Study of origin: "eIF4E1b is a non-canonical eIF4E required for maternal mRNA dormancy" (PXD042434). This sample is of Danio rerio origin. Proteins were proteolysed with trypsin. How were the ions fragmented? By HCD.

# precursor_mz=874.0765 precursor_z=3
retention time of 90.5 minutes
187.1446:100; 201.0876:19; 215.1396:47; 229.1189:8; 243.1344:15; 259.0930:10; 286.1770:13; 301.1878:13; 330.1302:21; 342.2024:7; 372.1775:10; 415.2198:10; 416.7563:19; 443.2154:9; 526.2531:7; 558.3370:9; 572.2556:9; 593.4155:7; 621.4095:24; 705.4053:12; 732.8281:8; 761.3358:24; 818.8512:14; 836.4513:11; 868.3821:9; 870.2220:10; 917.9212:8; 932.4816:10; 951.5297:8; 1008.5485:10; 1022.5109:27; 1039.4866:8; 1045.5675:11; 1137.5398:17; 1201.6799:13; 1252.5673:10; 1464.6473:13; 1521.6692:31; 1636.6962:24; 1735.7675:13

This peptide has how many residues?
Number of residues: 24.

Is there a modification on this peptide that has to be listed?
Yes. Mods: deamidation on N15.

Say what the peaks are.
a2+ 187.1446
b2+ 215.1396
y14+ 1521.6692
y9+ 1022.5109
y14++ 761.3358
y15+ 1636.6962
internal-AEE 330.1302
internal-AE 201.0876
y10+ 1137.5398
internal-EI 243.1344
y15++ 818.8512
y13+ 1464.6473
y3+ 301.1878
y16+ 1735.7675
b3+ 286.1770
y6+ 705.4053
y7+ 836.4513
y11+ 1252.5673
internal-EE 259.0930
internal-EEI 372.1775
b4+ 415.2198
y16++ 868.3821
y5+ 558.3370
internal-LAEE 443.2154
internal-EV 229.1189
y13++ 732.8281
y17++ 917.9212
b5-H2O+ 526.2531
internal-IEV 342.2024

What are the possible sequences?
{"TLAEEIEVVDGPDDN(deam)GEMFTRPGK": "confident, 99%"}

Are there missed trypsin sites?
No, none.

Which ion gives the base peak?
mz=187.1446; ion=a2+; description=the first 2 residues (TL), charge 1+, minus CO